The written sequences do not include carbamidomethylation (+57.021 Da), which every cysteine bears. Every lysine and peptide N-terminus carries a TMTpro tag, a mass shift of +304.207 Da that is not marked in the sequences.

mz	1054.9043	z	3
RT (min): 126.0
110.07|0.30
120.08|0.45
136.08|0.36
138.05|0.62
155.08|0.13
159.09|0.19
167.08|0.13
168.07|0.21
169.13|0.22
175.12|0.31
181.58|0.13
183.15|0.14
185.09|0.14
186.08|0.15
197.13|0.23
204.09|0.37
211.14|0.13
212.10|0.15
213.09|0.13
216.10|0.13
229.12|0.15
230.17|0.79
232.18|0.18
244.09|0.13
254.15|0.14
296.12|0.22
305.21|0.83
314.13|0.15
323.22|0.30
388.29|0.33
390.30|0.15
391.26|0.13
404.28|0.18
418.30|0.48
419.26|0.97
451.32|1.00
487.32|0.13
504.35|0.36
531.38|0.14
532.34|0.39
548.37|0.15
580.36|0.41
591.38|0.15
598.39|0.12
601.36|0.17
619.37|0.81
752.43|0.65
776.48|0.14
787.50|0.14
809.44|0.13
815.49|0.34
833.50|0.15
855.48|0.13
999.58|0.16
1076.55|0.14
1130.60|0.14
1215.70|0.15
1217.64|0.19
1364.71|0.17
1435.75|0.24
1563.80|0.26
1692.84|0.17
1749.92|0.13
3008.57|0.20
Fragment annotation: -
Candidate: unidentified

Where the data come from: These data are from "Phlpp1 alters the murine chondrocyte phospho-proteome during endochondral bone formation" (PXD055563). Sampled organism(s): Mus musculus. The sample: material: chondrocytes; extract: total protein (unenriched); fraction: 12. The protein sample was treated with trypsin for digestion. Instrument | Orbitrap Fusion Lumos.